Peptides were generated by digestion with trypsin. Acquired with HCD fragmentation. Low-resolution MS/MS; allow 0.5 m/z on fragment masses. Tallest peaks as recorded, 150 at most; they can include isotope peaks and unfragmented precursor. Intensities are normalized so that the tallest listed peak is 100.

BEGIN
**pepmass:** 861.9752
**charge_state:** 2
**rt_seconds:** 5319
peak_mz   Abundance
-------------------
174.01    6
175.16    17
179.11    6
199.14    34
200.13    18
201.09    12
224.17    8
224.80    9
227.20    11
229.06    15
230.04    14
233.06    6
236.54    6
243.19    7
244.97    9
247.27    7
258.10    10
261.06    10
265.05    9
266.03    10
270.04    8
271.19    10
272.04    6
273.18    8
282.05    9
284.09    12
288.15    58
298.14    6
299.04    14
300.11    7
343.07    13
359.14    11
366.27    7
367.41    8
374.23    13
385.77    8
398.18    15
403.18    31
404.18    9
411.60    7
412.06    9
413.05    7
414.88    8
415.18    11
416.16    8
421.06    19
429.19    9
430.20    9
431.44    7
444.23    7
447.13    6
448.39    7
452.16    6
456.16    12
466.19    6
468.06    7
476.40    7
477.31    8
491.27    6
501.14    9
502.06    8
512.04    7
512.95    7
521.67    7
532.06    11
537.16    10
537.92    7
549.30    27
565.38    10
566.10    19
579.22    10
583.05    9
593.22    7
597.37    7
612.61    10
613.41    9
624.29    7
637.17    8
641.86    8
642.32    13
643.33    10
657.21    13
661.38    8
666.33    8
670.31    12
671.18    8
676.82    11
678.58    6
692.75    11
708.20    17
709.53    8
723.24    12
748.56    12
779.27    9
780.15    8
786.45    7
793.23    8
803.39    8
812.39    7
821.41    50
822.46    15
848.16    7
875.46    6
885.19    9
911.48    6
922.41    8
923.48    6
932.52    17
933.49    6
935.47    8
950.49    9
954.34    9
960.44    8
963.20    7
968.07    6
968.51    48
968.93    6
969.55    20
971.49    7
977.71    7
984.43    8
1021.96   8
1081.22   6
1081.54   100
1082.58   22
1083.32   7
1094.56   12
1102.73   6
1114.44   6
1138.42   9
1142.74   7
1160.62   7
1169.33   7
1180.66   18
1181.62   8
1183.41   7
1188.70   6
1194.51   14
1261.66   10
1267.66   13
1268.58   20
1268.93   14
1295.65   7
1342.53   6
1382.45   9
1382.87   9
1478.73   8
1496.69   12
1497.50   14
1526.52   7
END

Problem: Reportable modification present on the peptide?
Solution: No, none.

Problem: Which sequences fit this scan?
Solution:
* LINDSVLFLAAYDLR (0.98)

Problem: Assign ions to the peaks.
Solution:
175.16,y1 +R
288.15,y2 +L
403.18,y3 +D
637.17,y5 +AY
708.20,y6 +A
821.41,y7 +L
968.51,y8 +F
1081.54,y9 +L
1180.66,y10 +V
1267.66,y11 +S
1496.69,y13 +ND
227.20,b2 +LI
456.16,b4 +ND
642.32,b6 +SV
803.39,y7-H2O
950.49,y8-H2O
1478.73,y13-H2O
624.29,b6-H2O
199.14,a2
404.18,y3 13C
822.46,y7 13C
1082.58,y9 13C
1181.62,y10 13C

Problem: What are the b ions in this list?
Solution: b2, b4 and b6.

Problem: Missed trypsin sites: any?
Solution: The peptide contains none.